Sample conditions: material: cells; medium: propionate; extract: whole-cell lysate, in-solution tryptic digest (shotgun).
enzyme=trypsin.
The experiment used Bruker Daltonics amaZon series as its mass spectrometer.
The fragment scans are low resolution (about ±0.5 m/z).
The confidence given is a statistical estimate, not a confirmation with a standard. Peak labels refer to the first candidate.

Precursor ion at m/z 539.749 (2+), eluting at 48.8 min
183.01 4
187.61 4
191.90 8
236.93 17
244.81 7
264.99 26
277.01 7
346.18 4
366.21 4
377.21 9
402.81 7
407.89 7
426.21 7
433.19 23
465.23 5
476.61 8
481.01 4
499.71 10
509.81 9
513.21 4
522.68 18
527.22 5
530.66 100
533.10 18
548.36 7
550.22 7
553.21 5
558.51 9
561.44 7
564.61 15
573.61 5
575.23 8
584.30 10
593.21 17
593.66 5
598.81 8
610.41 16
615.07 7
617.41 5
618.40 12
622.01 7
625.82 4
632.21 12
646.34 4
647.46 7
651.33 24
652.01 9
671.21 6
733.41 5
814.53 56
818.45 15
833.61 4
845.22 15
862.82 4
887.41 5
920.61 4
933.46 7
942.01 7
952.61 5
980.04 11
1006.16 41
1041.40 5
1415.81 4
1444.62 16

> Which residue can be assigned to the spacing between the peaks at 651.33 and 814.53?
That is a gap of 163.20, so it matches tyrosine (Y) (residue mass 163.06).

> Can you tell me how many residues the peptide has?
9 residues long.

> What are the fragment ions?
346.18: y3 +QAK, 433.19: y4 +S, 651.33: y6 +FA, 814.53: y7 +Y, 407.89: y7²⁺, 264.99: b2 +YT, 575.23: b4 +YF, 646.34: b5 +A, 733.41: b6 +S, 236.93: a2, 530.66: precursor-H2O²⁺

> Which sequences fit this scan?
YTYFASQAK
Assignment confidence: almost certain